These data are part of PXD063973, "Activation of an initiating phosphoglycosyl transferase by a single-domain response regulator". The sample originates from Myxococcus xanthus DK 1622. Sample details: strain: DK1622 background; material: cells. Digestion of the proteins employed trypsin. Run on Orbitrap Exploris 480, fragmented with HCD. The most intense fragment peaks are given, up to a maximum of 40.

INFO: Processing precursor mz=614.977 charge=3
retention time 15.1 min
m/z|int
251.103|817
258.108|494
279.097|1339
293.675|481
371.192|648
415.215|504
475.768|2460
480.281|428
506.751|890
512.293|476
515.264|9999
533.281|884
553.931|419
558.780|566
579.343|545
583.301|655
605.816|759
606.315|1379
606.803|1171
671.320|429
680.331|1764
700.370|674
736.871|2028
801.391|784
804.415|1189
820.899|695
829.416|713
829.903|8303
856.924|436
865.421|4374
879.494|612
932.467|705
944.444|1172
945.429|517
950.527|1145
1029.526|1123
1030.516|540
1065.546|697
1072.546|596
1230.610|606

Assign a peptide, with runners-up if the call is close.
LAGELESAKDESTSLHR, 0.99

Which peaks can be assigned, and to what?
512.293: y4, 700.370: y6, 829.416: y7, 415.215: y7 2+, 944.444: y8, 1072.546: y9, 1230.610: y11, 680.331: y12 2+, 736.871: y13 2+, 801.391: y14 2+, 829.903: y15 2+, 865.421: y16 2+, 371.192: b4, 671.320: y12-H2O 2+, 820.899: y15-H2O 2+, 258.108: int. AGE

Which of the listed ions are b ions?
b4.